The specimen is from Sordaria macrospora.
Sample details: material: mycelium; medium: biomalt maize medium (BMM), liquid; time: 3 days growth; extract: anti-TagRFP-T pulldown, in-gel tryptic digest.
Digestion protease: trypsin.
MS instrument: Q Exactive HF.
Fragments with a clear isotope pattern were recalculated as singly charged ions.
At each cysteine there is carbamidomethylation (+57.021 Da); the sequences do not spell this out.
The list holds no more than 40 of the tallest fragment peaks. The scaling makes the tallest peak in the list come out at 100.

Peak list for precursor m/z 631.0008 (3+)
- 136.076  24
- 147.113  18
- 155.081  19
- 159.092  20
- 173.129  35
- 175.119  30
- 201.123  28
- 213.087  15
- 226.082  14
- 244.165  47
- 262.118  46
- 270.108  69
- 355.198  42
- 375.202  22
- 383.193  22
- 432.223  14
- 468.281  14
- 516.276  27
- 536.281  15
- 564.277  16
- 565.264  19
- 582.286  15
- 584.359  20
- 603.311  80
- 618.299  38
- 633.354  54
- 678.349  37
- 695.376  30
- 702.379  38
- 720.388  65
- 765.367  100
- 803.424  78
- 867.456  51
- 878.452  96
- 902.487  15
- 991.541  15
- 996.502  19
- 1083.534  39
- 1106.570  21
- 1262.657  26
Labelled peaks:
147.113,y1
633.354,y7
720.388,y8
867.456,y9
996.502,y10
1083.534,y11
582.286,b6
695.376,b7
702.379,y8-H2O
226.082,b2-H2O
564.277,b6-H2O
565.264,b6-NH3
678.349,b7-NH3
878.452,b9-NH3
Proposed sequence: ENAGPLILSEFSGTAGSLK
Match confidence: high
Modifications: none; Molecular formula: C83H135N21O29; Calculated mass: 1889.9735 Da; Bond coverage: 8 of 18; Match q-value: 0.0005; From protein: Trehalose-6-phosphate phosphatase (SMACR_07606, A0A8S9A197); Location: 617-635; Taxon: Sordaria macrospora; Order taken from the database: E1-L6, G13-L18